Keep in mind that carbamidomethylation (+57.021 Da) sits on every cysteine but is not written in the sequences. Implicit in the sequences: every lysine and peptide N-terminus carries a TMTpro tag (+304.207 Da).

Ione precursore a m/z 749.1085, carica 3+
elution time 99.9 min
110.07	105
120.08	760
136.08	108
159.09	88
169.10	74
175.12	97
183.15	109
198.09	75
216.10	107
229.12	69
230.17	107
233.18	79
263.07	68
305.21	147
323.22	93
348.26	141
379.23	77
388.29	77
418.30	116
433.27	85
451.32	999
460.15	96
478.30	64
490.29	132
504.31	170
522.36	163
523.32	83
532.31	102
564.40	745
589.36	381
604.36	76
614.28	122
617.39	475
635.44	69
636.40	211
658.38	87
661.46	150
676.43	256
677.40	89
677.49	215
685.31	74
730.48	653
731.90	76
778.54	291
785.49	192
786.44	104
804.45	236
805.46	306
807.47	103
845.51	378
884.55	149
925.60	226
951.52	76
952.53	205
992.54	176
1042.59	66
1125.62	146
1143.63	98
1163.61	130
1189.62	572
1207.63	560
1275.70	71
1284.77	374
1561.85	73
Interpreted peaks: 120.08: imm. F, 198.09: internal-NT-H2O, 216.10: internal-NT, 229.12: internal-ID, 263.07: internal-DM(ox), 305.21: tag ion, 433.27: b1+, 451.32: y1+, 504.31: b2+, 564.40: y2+, 617.39: b3+, 677.49: y3+, 730.48: b4+, 778.54: y4+, 845.51: b5+, 925.60: y5+, 992.54: b6+, 1042.59: b7-CH4SO+, 1143.63: b8-CH4SO+, 1189.62: b8-H2O+, 1207.63: b8+
Top hit: QALIDM(ox)NTLFTLLK
P(correct): 0.99
Theoretical neutral mass: 2244.3049 Da | Error: -0.5 ppm | Share of listed intensity explained: 55% | Backbone bonds with an ion: 12 of 13 | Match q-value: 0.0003 | Protein: Iron-sulfur clusters transporter ABCB7, mitochondrial (Abcb7, Q704E8) | Residues the ladder does not order: N7-T8

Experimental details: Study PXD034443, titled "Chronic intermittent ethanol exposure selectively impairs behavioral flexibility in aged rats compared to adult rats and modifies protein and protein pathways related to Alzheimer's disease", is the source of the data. The biological material was derived from Rattus norvegicus. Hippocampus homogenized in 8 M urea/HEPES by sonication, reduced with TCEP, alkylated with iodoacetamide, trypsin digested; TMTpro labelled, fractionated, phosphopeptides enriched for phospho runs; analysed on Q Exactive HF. Experimental condition: material: hippocampus; time: aged (70 weeks old at start); tmt mix: ethanol gavage and water gavage rats; fraction: 18. Proteins were subjected to digestion with trypsin. MS/MS acquired on Q Exactive HF.